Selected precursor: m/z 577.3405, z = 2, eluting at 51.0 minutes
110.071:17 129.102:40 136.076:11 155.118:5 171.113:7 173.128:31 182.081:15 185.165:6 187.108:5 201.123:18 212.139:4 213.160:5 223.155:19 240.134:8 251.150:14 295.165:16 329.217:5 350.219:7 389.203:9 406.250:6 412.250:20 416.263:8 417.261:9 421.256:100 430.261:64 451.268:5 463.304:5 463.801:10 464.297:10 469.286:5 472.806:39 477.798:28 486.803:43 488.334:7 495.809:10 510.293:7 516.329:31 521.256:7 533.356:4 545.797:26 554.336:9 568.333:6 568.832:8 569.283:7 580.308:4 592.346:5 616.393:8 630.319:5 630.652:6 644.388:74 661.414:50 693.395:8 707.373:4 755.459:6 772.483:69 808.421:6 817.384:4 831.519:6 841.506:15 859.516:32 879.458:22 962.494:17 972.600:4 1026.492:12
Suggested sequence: RIFVQKSIY, 99%
Theoretical neutral mass: 1152.6655 Da
Intensity explained: 57%
Bond coverage: 6 of 8
Protein: 2-aminomuconic semialdehyde dehydrogenase (ALDH8A1, Q9H2A2)
Observed mass: 1152.666 Da
Ion assignments: immonium Y = 136.08 | internal SI-CO = 173.13 | y1 = 182.08 | internal SI = 201.12 | y2 = 295.17 | internal KSI = 329.22 | b3 = 417.26 | b7-H2O++ = 421.26 | b7++ = 430.26 | b8-H2O++ = 477.80 | b8++ = 486.80 | a4 = 488.33 | y4 = 510.29 | b4 = 516.33 | precursor-H2O++ = 568.33 | precursor-NH3++ = 568.83 | a5 = 616.39 | b5 = 644.39 | b6-NH3 = 755.46 | b6 = 772.48 | a7 = 831.52 | b7-H2O = 841.51 | b7 = 859.52 | b8 = 972.60

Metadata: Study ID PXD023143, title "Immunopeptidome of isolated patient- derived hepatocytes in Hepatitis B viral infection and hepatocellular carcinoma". Sample origin: Homo sapiens. Conditions of this sample: extract: HLA-I bound peptides (immunoprecipitation). Undigested sample; no protease applied. The instrument in this experiment was Orbitrap Fusion Lumos; ions were fragmented by HCD.